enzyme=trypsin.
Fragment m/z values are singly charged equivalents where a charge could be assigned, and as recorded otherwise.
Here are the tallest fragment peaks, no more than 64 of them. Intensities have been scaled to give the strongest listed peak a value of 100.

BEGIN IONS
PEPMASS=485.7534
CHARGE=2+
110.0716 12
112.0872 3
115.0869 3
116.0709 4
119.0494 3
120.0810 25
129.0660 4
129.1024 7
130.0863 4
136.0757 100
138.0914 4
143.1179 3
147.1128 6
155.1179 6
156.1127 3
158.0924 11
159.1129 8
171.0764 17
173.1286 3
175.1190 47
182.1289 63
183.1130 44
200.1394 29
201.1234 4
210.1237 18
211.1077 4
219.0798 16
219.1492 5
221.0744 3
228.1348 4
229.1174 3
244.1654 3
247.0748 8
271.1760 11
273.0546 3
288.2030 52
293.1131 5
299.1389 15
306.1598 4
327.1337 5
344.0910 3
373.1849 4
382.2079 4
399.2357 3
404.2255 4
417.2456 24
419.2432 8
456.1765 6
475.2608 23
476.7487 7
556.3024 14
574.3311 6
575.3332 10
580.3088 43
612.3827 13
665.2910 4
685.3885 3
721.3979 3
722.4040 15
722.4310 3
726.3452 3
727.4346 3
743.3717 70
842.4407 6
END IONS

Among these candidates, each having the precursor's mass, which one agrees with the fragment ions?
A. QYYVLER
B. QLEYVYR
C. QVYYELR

QVYYELR (C).

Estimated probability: 0.99
Marked peaks: y1 at 175.12, y2 at 288.20, y3 at 417.25, y4 at 580.31, y5 at 743.37, y6 at 842.44, b2 at 228.13, y1-NH3 at 158.09, y2-NH3 at 271.18, y3-H2O at 399.24, y5-NH3 at 726.35, b2-H2O at 210.12, b2-NH3 at 211.11, b3-H2O at 373.18, b5-H2O at 665.29, a2 at 200.14, prec-H2O++ at 476.75, int YE at 293.11, int YY-CO at 299.14, int YY at 327.13, int YYE at 456.18, imm R-NH3 at 112.09, imm Y at 136.08